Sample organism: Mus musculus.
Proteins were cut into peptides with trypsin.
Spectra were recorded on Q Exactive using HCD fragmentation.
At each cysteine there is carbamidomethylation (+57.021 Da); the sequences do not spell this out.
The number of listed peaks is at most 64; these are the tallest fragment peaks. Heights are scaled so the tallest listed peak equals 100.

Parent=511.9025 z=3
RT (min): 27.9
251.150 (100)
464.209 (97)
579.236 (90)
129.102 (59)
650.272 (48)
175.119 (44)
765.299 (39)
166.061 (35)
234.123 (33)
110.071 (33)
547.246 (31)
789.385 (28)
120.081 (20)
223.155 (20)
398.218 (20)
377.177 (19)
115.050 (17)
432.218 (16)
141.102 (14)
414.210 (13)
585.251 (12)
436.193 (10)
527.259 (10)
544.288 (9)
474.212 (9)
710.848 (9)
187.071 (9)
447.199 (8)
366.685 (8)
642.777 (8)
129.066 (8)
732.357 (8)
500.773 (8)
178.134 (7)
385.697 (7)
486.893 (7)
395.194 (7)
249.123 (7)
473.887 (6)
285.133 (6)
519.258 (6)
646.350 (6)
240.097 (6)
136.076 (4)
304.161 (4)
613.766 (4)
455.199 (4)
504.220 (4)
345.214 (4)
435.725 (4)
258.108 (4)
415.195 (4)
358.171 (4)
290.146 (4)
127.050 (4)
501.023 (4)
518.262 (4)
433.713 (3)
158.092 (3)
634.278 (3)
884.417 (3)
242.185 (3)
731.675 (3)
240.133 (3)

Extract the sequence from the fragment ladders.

Precursor at m/z 511.9025 and 3+, hence neutral mass 1532.686 Da.

Here is the y series, read from the C-terminus and starting from water plus a proton (19.018):
y1 175.119: +156.101 = R
y2 290.146: +115.027 = D
y3 377.177: +87.031 = S
y4 464.209: +87.032 = S
y5 579.236: +115.027 = D
y6 650.272: +71.036 = A
y7 765.299: +115.027 = D
What is left from the last y ion to MH+: 768.39 = a gap (residues unknown)

b series | from N-terminus | start H+ (1.007):
b2 251.150: +250.143 = possibly H + L/I
b3 398.218: +147.068 = F
b4 527.259: +129.041 = E
b? 884.417: +357.158 = a gap (residues unknown)

Joining the ladders at b 527.259 and y 765.299: 242.14 = possibly E + L/I, or K + N

Result: {250.143}FE{242.14}DADSSDR, incomplete where a mass is shown.

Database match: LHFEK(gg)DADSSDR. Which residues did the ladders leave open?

250.143 Da is LH, whose residues add up to 250.143.
242.14 Da is K(gg), whose residues add up to 242.138.
The whole peptide comes to 1532.686 Da, against 1532.686 measured.

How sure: 99%
Fragment assignments:
b2 251.150
y4 464.209
y5 579.236
y6 650.272
y1 175.119
y7 765.299
immonium H 110.071
immonium F 120.081
a2 223.155
b3 398.218
y3 377.177
b4 527.259
internal-DA 187.071
internal-HF 285.133
internal-FEK(gg) 519.258
y8(2+) 504.220
internal-K(gg)D 358.171
y2 290.146
b6-H2O(2+) 433.713
y1-NH3 158.092
internal-FEK(gg)D 634.278
b6 884.417